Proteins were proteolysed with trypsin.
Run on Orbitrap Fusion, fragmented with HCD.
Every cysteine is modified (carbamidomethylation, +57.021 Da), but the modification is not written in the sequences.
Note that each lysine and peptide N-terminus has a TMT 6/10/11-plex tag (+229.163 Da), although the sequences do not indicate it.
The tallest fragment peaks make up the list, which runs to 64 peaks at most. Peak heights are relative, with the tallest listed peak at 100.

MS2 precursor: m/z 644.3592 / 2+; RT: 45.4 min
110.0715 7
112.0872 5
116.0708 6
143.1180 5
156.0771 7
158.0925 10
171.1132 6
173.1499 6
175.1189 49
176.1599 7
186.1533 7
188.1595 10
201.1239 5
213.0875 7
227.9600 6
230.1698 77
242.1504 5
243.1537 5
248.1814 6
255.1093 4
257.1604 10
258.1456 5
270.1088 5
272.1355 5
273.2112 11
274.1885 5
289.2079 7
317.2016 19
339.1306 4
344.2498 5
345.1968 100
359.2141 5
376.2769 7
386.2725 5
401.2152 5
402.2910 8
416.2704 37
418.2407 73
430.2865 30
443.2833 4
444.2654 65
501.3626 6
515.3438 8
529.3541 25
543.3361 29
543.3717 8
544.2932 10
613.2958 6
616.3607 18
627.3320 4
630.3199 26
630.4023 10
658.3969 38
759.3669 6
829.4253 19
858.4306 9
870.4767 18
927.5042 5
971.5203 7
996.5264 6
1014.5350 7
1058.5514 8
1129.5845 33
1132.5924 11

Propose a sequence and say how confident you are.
{"SLVEPDGSVR": 0.99}

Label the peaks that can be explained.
{"R-17 immonium": 112.0872, "y1-17": 158.0925, "y1": 175.1189, "whole tag": 230.1698, "y2-17": 257.1604, "internal PDG": 270.1088, "y2": 274.1885, "a1": 289.2079, "b1": 317.2016, "y4-17": 401.2152, "a2": 402.2910, "y4": 418.2407, "b2": 430.2865, "a3": 501.3626, "b3": 529.3541, "y6-17": 613.2958, "y6": 630.3199, "a4": 630.4023, "b4": 658.3969, "y7": 759.3669, "y8": 858.4306, "b6": 870.4767, "b7": 927.5042, "y9": 971.5203, "b8-18": 996.5264, "b8": 1014.5350}

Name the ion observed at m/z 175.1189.
The peak at m/z 175.1189 is assigned to y1, which represents the last residue (R), charge 1+.

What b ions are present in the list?
b1, b2, b3, b4, b6, b7 and b8.

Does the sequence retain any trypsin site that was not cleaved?
None.

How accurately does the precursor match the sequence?
The mass error is +0.4 ppm, as the calculated m/z is 644.3589.